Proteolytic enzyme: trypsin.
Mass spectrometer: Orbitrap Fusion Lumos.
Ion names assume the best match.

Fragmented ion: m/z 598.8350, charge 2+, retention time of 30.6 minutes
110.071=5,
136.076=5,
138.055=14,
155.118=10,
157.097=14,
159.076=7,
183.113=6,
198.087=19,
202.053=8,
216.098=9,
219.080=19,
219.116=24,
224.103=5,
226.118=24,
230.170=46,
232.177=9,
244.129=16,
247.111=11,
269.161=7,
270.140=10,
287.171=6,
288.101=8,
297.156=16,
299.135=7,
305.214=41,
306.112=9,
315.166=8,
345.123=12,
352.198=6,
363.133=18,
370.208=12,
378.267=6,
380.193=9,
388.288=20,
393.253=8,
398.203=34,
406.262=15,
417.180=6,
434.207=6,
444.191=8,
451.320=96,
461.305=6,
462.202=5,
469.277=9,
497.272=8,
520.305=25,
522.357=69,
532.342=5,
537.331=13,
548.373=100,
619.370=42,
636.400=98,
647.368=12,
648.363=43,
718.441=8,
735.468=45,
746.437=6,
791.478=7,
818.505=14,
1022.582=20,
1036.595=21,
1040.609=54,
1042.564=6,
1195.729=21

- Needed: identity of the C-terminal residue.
  Lysine, symbol K.

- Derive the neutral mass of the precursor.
  1195.655 Da, from (m/z − 1.00728) × 2.

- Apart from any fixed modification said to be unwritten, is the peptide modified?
  Yes. What should be reported: oxidation on M5 and a TMTpro tag on K9.

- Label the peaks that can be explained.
  451.320	y1
522.357	y2
636.400	y3
735.468	y4
157.097	b2
244.129	b3
315.166	b4
462.202	b5
619.370	y3-NH3
718.441	y4-NH3
818.505	y5-CH4SO
226.118	b3-H2O
297.156	b4-H2O
398.203	b5-CH4SO
444.191	b5-H2O
497.272	b6-CH4SO
287.171	a4
434.207	a5
198.087	int(GSA-H2O)
216.098	int(GSA)
288.101	int(SAM[+15.9949]-H2O)
306.112	int(SAM[+15.9949])
363.133	int(GSAM[+15.9949])
305.214	cleaved tag

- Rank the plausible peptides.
  VGSAM[+15.9949]VNAK[+304.2071]
Confidence: very high, 99%

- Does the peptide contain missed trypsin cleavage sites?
  No.